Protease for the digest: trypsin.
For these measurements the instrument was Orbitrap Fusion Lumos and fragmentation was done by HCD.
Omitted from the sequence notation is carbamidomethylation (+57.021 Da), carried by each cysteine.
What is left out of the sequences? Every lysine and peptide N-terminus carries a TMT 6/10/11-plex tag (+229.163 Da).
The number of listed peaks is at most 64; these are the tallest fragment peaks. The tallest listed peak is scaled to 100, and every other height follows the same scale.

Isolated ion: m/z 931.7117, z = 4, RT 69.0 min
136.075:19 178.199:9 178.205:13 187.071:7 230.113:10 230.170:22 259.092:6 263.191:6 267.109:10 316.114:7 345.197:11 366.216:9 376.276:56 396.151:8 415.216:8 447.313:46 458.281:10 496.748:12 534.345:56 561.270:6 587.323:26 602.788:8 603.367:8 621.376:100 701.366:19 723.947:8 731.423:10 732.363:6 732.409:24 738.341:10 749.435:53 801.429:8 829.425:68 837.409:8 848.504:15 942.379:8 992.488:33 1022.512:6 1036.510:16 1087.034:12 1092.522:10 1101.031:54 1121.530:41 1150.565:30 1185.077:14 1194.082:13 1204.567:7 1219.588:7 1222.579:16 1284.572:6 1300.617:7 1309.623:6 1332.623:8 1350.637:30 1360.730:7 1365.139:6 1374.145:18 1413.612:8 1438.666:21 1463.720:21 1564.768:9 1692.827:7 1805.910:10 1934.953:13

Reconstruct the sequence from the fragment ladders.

Precursor neutral mass is 3722.818 Da (m/z 931.7117, charge state 4+).

y fragments, read from the C-terminus, starting with one water and one proton (19.018):
y1 376.276: +357.258 = K(+229.16)
y2 447.313: +71.037 = A
y3 534.345: +87.032 = S
y4 621.376: +87.031 = S
y5 749.435: +128.059 = Q
y6 848.504: +99.069 = V
From: last y ion; to: whole peptide (MH+); difference: 2875.32 = a gap, not read here

For the b series, read from the N-terminus and start from a proton (1.007):
b1 345.197: +344.190 = D with the terminal +229.16
b2 458.281: +113.084 = L/I
b3 587.323: +129.042 = E
b4 701.366: +114.043 = N
b5 829.425: +128.059 = Q
b6 992.488: +163.063 = Y
b7 1121.530: +129.042 = E
b8 1222.579: +101.049 = T
b9 1350.637: +128.058 = Q
b10 1463.720: +113.083 = L/I
b11 1564.768: +101.048 = T
b12 1692.827: +128.059 = Q
b13 1805.910: +113.083 = L/I
b14 1934.953: +129.043 = E

From b 1934.953, y 848.504 and the neutral mass: 941.38 = a gap, not read here

Reading, N- to C-terminus: DLENQYETQLTQLE<gap 941.38>VQSSAK (unresolved stretches are given as masses). Leu and Ile weigh the same, so both are written L.

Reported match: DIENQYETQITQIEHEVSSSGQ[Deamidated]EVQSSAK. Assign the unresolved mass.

941.38: HEVSSSGQ[Deamidated]E, 941.373 by calculation
Peptide mass: 3722.816 Da (calculated).

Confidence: 98%
Identified fragments:
136.08	Y immonium
187.07	internal GQ[Deamidated]
230.11	internal TQ
230.17	tag ion
259.09	internal Q[Deamidated]E
267.11	internal EH
316.11	internal GQ[Deamidated]E
345.20	b(1)
366.22	y(5)-H2O^2
376.28	y(1)
396.15	internal EHE
447.31	y(2)
458.28	b(2)
534.35	y(3)
587.32	b(3)
603.37	y(4)-H2O
621.38	y(4)
701.37	b(4)
731.42	y(5)-H2O
732.41	y(5)-NH3
749.44	y(5)
801.43	a(5)
829.43	b(5)
848.50	y(6)
992.49	b(6)
1036.51	b(15)^2
1092.52	b(16)-NH3^2
1101.03	b(16)^2
1121.53	b(7)
1150.57	b(17)^2
1185.08	b(18)-H2O^2
1194.08	b(18)^2
1204.57	b(8)-H2O
1222.58	b(8)
1300.62	b(21)-H2O^2
1309.62	b(21)^2
1332.62	b(9)-H2O
1350.64	b(9)
1365.14	b(22)-H2O^2
1374.15	b(22)^2
1438.67	b(23)^2
1463.72	b(10)
1564.77	b(11)
1692.83	b(12)
1805.91	b(13)
1934.95	b(14)